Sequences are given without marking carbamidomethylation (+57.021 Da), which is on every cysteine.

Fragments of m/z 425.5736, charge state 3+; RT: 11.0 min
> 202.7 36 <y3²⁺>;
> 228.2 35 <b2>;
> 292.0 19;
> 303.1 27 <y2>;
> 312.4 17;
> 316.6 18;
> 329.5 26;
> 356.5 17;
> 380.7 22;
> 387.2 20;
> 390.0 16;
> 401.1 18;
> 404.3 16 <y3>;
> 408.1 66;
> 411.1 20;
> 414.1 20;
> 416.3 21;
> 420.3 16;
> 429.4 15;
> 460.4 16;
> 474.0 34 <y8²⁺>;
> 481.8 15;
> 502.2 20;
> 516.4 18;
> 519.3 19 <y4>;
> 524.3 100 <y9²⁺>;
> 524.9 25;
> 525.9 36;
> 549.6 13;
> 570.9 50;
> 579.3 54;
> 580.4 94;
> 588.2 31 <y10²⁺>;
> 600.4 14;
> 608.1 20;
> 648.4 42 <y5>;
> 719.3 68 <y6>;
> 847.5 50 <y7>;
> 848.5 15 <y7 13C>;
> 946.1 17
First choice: VQTVKAEDTKR, probability 0.99
Molecular formula: C53H95N17O19 | Error: -0.0 ppm | Share of listed intensity explained: 40% | Cleavages seen: 9 of 10 | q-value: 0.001 | Neutral mass: 1273.699 Da

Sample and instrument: The specimen is from Caenorhabditis elegans. Recorded for this sample: strain: N2; genotype: wild type; material: whole worms; time: young adult; extract: amyloid enrichment (water-recovered, NaCl-precipitated insoluble fraction). Peptides were generated by digestion with trypsin. The fragmentation method was HCD, and the measurements were made on Orbitrap Fusion Lumos. Fragment m/z values are accurate only to about 0.5.